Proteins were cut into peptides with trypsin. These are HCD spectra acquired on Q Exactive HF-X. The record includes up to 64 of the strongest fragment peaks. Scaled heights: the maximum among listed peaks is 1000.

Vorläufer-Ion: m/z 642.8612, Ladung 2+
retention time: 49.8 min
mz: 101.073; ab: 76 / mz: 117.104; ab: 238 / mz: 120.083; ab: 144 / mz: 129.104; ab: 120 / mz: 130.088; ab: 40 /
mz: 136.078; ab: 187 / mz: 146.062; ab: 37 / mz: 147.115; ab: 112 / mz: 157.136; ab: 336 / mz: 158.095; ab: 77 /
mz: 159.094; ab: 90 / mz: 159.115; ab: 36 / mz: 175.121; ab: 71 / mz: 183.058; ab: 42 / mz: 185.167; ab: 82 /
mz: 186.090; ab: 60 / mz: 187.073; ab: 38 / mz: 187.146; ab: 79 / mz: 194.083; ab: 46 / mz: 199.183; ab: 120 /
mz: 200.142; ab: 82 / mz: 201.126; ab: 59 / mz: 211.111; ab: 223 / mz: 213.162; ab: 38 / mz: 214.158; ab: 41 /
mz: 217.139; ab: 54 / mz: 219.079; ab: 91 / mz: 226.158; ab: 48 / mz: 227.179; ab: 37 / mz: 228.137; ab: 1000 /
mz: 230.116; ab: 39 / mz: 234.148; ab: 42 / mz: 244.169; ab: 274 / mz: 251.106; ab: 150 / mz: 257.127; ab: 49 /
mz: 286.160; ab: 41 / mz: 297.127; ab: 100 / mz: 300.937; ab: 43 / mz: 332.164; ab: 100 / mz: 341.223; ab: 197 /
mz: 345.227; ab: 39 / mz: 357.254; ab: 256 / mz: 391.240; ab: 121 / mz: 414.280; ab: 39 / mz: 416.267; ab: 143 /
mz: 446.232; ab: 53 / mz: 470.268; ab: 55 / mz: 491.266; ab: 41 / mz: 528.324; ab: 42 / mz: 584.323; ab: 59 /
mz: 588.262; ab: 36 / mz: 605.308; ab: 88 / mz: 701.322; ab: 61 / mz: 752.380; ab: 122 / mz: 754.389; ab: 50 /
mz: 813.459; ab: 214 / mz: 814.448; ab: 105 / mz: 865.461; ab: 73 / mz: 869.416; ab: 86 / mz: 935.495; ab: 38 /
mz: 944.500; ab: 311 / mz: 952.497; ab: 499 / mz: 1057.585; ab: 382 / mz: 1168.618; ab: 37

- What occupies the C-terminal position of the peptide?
  Residue: lysine (K).

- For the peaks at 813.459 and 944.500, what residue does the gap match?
  The spacing of 131.041 matches methionine (M), whose residue mass is 131.040.

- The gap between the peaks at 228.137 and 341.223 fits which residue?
  It works out to 113.086, which fits leucine or isoleucine (L/I) (residue mass 113.084).

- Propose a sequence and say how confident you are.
  VQIMGDINGLPK, 0.99

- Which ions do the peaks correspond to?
  Q immonium = 101.073, y1-H2O = 129.104, y1-NH3 = 130.088, y1 = 147.115, a2 = 200.142, b2-NH3 = 211.111, y2-H2O = 226.158, b2 = 228.137, y2 = 244.169, b3 = 341.223, y3 = 357.254, y4 = 414.280, y5 = 528.324, y11-H2O²⁺ = 584.323, y8 = 813.459, y9 = 944.500, y10 = 1057.585, y11-NH3 = 1168.618

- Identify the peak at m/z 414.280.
  The peak at m/z 414.280 comes from y4, that is, the last 4 residues (GLPK), charge 1+.

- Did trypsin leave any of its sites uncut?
  The peptide contains none.

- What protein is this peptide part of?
  Isoprenyl transferase (C122C_1808, A0ABM9V062, Leuconostoc gasicomitatum), residues 109 to 120 (shared; other genes: 1).